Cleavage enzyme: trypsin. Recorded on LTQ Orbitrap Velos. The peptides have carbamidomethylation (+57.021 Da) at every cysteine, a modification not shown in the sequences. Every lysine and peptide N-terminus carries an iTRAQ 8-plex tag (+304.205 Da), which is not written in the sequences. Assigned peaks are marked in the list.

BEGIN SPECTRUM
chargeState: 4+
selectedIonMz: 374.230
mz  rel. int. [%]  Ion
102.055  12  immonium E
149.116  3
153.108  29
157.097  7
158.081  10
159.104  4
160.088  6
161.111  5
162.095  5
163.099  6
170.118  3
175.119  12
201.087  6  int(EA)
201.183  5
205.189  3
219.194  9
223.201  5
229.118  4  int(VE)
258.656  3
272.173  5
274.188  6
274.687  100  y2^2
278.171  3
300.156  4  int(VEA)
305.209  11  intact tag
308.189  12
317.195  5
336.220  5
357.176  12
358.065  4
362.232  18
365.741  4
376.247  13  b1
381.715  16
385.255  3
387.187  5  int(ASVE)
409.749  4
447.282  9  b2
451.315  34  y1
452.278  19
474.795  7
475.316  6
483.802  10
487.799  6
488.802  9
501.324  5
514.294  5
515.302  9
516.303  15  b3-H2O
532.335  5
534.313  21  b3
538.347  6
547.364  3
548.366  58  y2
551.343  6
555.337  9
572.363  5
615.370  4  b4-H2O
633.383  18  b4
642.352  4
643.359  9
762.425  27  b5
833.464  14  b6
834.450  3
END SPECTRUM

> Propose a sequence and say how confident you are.
AASVEALPK (0.90)